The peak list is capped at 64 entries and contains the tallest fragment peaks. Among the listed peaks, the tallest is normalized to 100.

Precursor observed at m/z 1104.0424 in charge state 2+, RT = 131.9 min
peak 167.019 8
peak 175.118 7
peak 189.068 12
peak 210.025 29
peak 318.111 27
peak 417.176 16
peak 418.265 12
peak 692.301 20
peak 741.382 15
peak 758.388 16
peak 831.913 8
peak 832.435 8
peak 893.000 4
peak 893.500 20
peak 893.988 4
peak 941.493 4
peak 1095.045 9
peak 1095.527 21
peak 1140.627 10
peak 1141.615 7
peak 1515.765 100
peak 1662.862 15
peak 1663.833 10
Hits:
1. GMEVQFPYDKASIGHEGTLK	0.90
Modified residues: none; Precursor mass error: -1.2 ppm; Explained intensity: 75%; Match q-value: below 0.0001; Taxon: Pseudomonas putida; Measured neutral mass: 2206.070 Da
Interpreted peaks: 189.068: b2, 318.111: b3, 417.176: b4, 418.265: y4, 692.301: b6, 741.382: y7, 758.388: y14(2+), 831.913: y15(2+), 941.493: y9, 1095.045: p-H2O(2+), 1095.527: p-NH3(2+), 1140.627: y11, 1515.765: y14, 1662.862: y15

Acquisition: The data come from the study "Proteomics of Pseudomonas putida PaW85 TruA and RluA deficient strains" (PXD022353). Source species: Pseudomonas putida KT2440. The sample: strain: PaW85 (KT2440 isogenic); material: whole cells; genotype: rluA deletion; medium: M9 glucose + casamino acids; time: mid-log phase. For digestion, trypsin was used. Analysis was carried out on LTQ Orbitrap XL.